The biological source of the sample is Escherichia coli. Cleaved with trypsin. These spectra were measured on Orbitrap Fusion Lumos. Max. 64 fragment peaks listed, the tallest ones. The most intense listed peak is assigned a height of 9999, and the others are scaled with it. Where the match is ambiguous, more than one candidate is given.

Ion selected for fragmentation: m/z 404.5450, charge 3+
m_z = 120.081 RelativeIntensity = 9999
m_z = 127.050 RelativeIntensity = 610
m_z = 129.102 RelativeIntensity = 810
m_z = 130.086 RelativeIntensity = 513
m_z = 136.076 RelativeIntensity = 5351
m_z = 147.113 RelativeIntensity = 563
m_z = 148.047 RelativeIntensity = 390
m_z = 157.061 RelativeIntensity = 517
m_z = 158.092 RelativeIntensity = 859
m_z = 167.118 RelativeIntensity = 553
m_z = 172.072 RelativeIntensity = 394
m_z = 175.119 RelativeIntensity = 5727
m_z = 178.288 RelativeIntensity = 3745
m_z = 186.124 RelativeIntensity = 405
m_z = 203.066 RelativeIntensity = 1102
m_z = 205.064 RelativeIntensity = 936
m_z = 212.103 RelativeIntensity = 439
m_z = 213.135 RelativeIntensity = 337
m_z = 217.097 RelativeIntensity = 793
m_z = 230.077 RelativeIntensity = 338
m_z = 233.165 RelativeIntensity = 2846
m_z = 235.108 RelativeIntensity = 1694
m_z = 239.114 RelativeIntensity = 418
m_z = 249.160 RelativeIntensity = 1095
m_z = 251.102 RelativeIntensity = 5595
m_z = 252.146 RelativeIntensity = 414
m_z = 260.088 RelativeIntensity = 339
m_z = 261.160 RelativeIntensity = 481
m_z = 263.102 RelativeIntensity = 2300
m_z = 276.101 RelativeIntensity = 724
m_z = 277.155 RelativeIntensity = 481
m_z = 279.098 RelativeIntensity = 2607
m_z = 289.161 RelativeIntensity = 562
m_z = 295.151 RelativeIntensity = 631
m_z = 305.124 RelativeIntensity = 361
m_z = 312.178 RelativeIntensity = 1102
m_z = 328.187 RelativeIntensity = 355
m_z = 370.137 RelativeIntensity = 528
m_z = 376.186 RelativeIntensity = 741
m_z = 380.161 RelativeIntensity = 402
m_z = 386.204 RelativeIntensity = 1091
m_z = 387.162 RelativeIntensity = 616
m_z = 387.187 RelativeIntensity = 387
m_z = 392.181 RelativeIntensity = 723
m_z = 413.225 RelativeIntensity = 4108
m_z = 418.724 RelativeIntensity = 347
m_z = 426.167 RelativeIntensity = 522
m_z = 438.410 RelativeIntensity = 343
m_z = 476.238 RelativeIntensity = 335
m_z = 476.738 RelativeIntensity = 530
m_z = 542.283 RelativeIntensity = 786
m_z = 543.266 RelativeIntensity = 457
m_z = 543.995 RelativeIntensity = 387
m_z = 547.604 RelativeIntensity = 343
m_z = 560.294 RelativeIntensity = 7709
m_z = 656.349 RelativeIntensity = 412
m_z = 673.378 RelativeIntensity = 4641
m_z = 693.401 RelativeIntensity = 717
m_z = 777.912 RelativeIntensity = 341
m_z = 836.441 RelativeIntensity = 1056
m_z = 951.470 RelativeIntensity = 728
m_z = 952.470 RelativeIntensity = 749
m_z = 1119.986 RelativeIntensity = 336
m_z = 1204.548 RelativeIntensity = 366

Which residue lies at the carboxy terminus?
Arginine, written R.

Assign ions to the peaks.
175.119 y1, 312.178 y2, 413.225 y3, 560.294 y4, 673.378 y5, 836.441 y6, 418.724 y6++, 951.470 y7, 476.238 y7++, 261.160 b2, 376.186 b3, 158.092 y1-NH3, 295.151 y2-NH3, 542.283 y4-H2O, 543.266 y4-NH3, 656.349 y5-NH3, 328.187 y5-H2O++, 233.165 a2, 235.108 internal FD-CO, 239.114 internal TH, 249.160 internal YL-CO, 251.102 internal DY-CO, 263.102 internal FD, 277.155 internal YL, 279.098 internal DY, 392.181 internal DYL, 426.167 internal FDY, 120.081 imm F, 136.076 imm Y, 952.470 y7 isotope

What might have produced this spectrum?
LFDYLFTHR
Confidence: 99%

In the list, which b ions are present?
b2 and b3.